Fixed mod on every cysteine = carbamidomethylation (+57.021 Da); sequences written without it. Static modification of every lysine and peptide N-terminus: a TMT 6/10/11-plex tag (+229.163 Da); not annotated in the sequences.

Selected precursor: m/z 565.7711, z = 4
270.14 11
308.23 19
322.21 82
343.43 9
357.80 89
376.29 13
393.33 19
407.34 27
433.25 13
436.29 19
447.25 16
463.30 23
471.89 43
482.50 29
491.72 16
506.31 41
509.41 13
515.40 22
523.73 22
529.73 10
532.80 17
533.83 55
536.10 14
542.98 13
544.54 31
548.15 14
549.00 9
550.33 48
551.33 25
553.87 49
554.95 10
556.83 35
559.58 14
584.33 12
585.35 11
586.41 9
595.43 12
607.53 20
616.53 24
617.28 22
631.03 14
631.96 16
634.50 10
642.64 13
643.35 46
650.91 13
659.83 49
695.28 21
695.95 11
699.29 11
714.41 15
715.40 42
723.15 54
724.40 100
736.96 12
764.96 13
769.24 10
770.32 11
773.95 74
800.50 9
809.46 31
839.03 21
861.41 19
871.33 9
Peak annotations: 447.25 is y4+, 584.33 is y5+, 699.29 is y6+, 770.32 is y7+, 871.33 is y8+, 616.53 is y11++, 659.83 is y12++, 724.40 is y13++, 773.95 is y14++, 809.46 is y15++, 506.31 is b2+, 643.35 is b3+, 322.21 is b3++, 714.41 is b4+, 407.34 is b5++, 471.89 is b6++, 515.40 is b7++, 595.43 is b8++, 631.03 is b9++, 695.28 is b10++, 839.03 is b13++, 357.80 is b4++ or y10+++
Peptide call: IYHAVESCAETADHSGQR
Est. probability: 0.99
Next best: none
Elemental formula: C91[13C]4H147N28[15N]O33S | Calculated mass: 2259.0541 Da | Bond coverage: 13 of 17 | Termini: one end was not made by the enzyme

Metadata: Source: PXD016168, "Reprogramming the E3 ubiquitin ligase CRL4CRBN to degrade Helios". The material is from Homo sapiens. The sample: run type: fraction series; strain: Jurkat; material: cells; health: T-cell acute lymphoblastic leukemia cell line; time: 4 hours; tmt channels: vehicle (DMSO) x3, ALV1 1 µM, ALV2 1 µM; fraction: 5. Peptides were produced with trypsin as the protease. Instrument and fragmentation method: Orbitrap Fusion Lumos, CID. Fragment m/z values are accurate only to about 0.5.